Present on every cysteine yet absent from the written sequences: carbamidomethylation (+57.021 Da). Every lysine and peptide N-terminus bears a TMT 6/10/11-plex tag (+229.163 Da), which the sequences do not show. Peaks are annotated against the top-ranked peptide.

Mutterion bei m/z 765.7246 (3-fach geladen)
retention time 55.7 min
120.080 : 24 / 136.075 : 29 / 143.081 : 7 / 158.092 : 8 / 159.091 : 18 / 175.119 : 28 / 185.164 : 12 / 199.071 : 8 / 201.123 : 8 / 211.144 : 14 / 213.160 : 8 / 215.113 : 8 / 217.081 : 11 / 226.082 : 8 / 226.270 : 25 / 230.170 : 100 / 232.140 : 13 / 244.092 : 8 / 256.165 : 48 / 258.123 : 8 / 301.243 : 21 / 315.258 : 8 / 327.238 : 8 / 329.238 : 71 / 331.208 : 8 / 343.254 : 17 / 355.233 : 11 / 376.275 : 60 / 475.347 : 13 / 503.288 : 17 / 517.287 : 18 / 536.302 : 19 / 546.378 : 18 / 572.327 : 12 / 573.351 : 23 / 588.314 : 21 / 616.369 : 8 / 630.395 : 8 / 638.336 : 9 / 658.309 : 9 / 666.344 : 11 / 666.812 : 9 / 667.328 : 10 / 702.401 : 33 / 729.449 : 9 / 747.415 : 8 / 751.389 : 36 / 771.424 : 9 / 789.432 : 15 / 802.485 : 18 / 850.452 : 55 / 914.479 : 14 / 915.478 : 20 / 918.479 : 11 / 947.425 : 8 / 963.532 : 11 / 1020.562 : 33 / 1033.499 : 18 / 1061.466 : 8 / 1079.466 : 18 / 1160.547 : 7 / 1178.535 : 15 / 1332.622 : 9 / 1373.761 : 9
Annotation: 120.080 (imm. F), 136.075 (imm. Y), 158.092 (y1-NH3), 159.091 (imm. W), 175.119 (y1), 185.164 (int(IV-CO)), 199.071 (int(ES-H2O)), 213.160 (int(IV)), 215.113 (y2-NH3), 217.081 (int(ES)), 230.170 (tag ion), 232.140 (y2), 258.123 (int(AW)), 301.243 (a1), 329.238 (b1), 331.208 (y3), 517.287 (y4), 573.351 (b3), 702.401 (b4), 751.389 (y6), 771.424 (b5-H2O), 789.432 (b5), 850.452 (y7), 918.479 (b6), 963.532 (y8), 1020.562 (y9), 1033.499 (b7), 1332.622 (b10)
Suggested sequence: VPFESEDNQGIVYAWVGR (very high)
Modifications: only the fixed ones
Elemental formula: C102[13C]4H156N25[15N]O31
Mass error: -0.6 ppm
Backbone bonds with an ion: 14 of 17
Protein: Protein flightless-1 homolog (FLII, Q13045)
Protein positions: 1090-1107
Species: Homo sapiens
Neutral mass: 2294.152 Da

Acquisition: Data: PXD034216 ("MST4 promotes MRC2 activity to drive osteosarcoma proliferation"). Source species: Homo sapiens. Experimental condition: strain: SaOS-2; material: osteosarcoma cells; tmt mix: MST4 overexpression and empty vector control, three replicates each. Cleavage enzyme: trypsin. Precursors were fragmented using HCD; instrument: Orbitrap Fusion.